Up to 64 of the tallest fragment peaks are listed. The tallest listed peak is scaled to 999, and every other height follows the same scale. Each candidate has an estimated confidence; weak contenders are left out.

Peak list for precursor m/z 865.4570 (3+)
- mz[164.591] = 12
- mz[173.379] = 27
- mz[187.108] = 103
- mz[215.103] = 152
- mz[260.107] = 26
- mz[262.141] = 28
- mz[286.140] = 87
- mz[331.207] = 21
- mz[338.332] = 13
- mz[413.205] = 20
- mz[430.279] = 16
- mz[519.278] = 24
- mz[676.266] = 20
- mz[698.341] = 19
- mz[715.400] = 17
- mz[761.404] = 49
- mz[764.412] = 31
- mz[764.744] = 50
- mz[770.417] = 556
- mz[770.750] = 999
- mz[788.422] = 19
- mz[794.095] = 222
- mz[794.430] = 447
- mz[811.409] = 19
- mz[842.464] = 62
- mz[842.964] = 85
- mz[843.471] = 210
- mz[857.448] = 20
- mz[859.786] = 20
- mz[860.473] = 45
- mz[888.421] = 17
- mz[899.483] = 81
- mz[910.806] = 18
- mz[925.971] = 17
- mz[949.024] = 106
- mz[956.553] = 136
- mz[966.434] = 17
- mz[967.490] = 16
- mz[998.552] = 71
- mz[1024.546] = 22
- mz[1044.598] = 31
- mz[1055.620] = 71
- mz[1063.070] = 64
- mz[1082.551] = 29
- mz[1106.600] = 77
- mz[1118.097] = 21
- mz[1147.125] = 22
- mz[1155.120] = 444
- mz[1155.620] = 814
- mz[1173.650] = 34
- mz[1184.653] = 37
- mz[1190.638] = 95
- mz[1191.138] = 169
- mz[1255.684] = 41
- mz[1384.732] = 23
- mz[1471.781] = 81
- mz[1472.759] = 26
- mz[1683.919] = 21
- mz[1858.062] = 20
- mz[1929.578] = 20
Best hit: DVAPSEVVNPGDKIEALVLQ[Deamidated]KEDK
Reliability: 95%
Molecular formula: C113H188N28O41
Backbone bonds with an ion: 15 of 23
Protein match: 30S ribosomal protein S1 (rpsA, A0A0D8FSJ1)
Protein positions: 80-103
Matched peaks:
770.750,y21^3 iso1
1155.620,y10-18
770.417,y21^3
794.430,y22^3 iso1
1155.120,y21^2
794.095,y22^3
1191.138,y22^2 iso1
215.103,b2
949.024,y17^2
187.108,a2
1190.638,y22^2
286.140,b3
842.964,y15^2 iso1
899.483,y16^2
1106.600,y20^2
998.552,y18^2
1063.070,y19^2
842.464,y15^2
761.404,y6
860.473,y7
1173.650,y10
1044.598,y9
262.141,y2
519.278,y4
1683.919,y15
413.205,int PSEV
859.786,parent-17^3
698.341,b7
811.409,b16^2

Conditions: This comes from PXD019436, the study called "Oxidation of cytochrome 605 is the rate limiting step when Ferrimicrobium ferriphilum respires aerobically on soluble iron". Species of origin: Ferrimicrobium acidiphilum DSM 19497. Sample conditions: strain: DSM 19497; material: cells. Protein cleavage by trypsin. The instrument in this experiment was Orbitrap Fusion; ions were fragmented by HCD.